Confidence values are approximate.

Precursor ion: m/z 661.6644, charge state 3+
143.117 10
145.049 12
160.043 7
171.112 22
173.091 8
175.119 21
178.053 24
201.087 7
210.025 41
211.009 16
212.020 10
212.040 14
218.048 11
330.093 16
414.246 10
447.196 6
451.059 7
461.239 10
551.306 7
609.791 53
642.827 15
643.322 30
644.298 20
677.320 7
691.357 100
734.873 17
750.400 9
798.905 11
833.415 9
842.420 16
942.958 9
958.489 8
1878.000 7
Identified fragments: a2 (143.117), b2 (171.112), int AE-CO (173.091), y1 (175.119), int AE (201.087), y4 (414.246), y5 (551.306), y13++ (642.827), y14++ (691.357), y15++ (734.873), y7 (750.400), y17++ (798.905), y18-H2O++ (833.415), y18++ (842.420), y9 (958.489)
Suggested sequence: VAESGASPPASAAHAQHPAAR (99%)
Modifications: none; Formula: C83H131N29O28; Precursor mass error: -0.2 ppm; Cleavages seen: 11 of 20; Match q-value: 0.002; Measured neutral mass: 1981.971 Da

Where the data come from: The sample analysed here came from Nicotiana benthamiana. Conditions of this sample: material: leaves; extract: immunoprecipitation. Proteins were proteolysed with trypsin. Acquisition instrument: Q Exactive.